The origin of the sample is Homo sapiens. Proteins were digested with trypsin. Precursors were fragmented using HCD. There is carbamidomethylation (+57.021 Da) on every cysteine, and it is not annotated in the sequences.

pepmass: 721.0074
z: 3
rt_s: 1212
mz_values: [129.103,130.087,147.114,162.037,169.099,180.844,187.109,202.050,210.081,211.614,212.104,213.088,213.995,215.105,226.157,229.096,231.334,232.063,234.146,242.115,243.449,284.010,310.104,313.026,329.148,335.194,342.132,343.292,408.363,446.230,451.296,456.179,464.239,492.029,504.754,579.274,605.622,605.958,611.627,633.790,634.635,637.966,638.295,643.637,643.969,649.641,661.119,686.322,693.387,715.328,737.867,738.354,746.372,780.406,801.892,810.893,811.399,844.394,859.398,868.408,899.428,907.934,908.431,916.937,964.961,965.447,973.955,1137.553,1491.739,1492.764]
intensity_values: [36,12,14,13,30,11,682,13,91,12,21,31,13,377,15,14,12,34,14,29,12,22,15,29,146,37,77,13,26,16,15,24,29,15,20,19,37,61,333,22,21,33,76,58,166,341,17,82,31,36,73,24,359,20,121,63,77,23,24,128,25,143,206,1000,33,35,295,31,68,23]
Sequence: DVNPDEPKEENNSTKETSK
Conf.: 0.99
Runners-up: none
Modifications: none | Formula: C87H141N25O39 | Monoisotopic mass: 2159.9818 Da | Share of listed intensity explained: 82% | Cleavages seen: 14 of 18 | Residues whose order the peaks leave open: D1-V2, P7-K8, T14-K15
Ions assigned: 147.114 [y1]; 234.146 [y2]; 335.194 [y3]; 464.239 [y4]; 693.387 [y6]; 780.406 [y7]; 504.754 [y9^2+]; 1137.553 [y10]; 633.790 [y11^2+]; 1491.739 [y13]; 746.372 [y13^2+]; 810.893 [y14^2+]; 868.408 [y15^2+]; 916.937 [y16^2+]; 611.627 [y16^3+]; 973.955 [y17^2+]; 649.641 [y17^3+]; 215.105 [b2]; 329.148 [b3]; 129.103 [y1-H2O]; 130.087 [y1-NH3]; 446.230 [y4-H2O]; 737.867 [y13-NH3^2+]; 801.892 [y14-H2O^2+]; 859.398 [y15-H2O^2+]; 907.934 [y16-H2O^2+]; 908.431 [y16-NH3^2+]; 964.961 [y17-H2O^2+]; 965.447 [y17-NH3^2+]; 187.109 [a2]; 715.328 [parent-NH3^3+]; 212.104 [int NP]; 213.088 [int PD]; 226.157 [int PK]; 229.096 [int NN]; 342.132 [int PDE]; 811.399 [y14^2+ isotope]